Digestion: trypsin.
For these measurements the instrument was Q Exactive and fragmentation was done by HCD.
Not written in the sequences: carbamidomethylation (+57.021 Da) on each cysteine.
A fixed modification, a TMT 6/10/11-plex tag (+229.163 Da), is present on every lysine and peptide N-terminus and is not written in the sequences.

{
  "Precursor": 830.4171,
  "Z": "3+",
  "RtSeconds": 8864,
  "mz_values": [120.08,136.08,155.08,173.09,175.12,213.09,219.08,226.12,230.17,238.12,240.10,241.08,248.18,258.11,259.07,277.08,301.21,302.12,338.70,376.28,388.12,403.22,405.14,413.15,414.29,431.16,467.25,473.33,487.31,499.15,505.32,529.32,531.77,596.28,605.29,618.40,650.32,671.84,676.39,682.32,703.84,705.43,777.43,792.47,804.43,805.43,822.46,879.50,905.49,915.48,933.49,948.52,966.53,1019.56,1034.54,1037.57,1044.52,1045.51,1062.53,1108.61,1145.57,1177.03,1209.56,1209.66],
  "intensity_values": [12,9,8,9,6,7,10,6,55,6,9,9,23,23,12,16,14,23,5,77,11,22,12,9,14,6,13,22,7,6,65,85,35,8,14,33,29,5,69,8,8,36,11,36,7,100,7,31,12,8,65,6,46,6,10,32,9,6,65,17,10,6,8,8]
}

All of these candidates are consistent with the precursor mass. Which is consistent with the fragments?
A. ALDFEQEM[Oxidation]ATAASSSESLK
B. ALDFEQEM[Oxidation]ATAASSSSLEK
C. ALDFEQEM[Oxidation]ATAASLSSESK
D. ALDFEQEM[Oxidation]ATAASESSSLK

The peptide is ALDFEQEM[Oxidation]ATAASSSSLEK (B). How many b and y ions match? 16 for A, 18 for B, 14 for C and 14 for D.

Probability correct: 0.99
Matched peaks:
m/z 120.08: imm. F
m/z 155.08: internal AT-H2O
m/z 173.09: internal AT
m/z 219.08: internal M[Oxidation]A
m/z 230.17: cleaved tag
m/z 240.10: internal EQ-H2O
m/z 258.11: internal EQ
m/z 259.07: internal EM[Oxidation]-H2O
m/z 277.08: internal EM[Oxidation]
m/z 301.21: b1
m/z 376.28: y1
m/z 405.14: internal QEM[Oxidation]
m/z 414.29: b2
m/z 487.31: y2-H2O
m/z 505.32: y2
m/z 529.32: b3
m/z 618.40: y3
m/z 676.39: b4
m/z 705.43: y4
m/z 777.43: a5
m/z 792.47: y5
m/z 805.43: b5
m/z 879.50: y6
m/z 905.49: a6
m/z 915.48: b6-H2O
m/z 933.49: b6
m/z 948.52: y7-H2O
m/z 966.53: y7
m/z 1019.56: y8-H2O
m/z 1034.54: a7
m/z 1037.57: y8
m/z 1044.52: b7-H2O
m/z 1045.51: b7-NH3
m/z 1062.53: b7
m/z 1108.61: y9
m/z 1145.57: b8-CH4SO
m/z 1209.56: b8
m/z 1209.66: y10